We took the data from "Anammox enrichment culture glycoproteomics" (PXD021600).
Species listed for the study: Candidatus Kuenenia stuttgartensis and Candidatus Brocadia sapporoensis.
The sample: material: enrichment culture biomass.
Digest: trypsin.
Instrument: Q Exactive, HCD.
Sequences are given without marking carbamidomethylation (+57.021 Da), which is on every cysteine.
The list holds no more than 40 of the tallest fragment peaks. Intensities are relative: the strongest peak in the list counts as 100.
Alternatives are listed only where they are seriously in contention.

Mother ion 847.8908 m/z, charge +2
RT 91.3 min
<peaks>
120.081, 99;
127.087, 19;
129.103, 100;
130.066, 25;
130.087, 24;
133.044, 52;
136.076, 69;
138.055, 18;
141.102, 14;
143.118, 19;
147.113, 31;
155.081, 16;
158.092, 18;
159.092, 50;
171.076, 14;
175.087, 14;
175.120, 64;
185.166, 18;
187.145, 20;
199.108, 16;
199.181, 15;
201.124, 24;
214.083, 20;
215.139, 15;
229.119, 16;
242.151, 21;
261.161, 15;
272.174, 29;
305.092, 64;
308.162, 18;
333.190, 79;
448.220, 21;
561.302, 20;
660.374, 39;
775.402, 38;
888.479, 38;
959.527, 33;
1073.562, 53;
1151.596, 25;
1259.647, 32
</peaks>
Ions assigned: 175.120 (y1 +R), 333.190 (y3 +TG), 448.220 (y4 +D), 561.302 (y5 +I), 660.374 (y6 +V), 775.402 (y7 +D), 888.479 (y8 +I), 959.527 (y9 +A), 1073.562 (y10 +N), 1259.647 (y11 +W), 305.092 (b3 +SGC), 158.092 (y1-NH3), 201.124 (internal ID-CO), 229.119 (internal ID), 133.044 (Imm-C(cam)), 159.092 (Imm-W)
Candidate: SGCMWNAIDVIDTGR (0.99)
PTMs: only the fixed ones; Theoretical neutral mass: 1693.7552 Da; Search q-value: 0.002; Peptide ends: one end was not made by the enzyme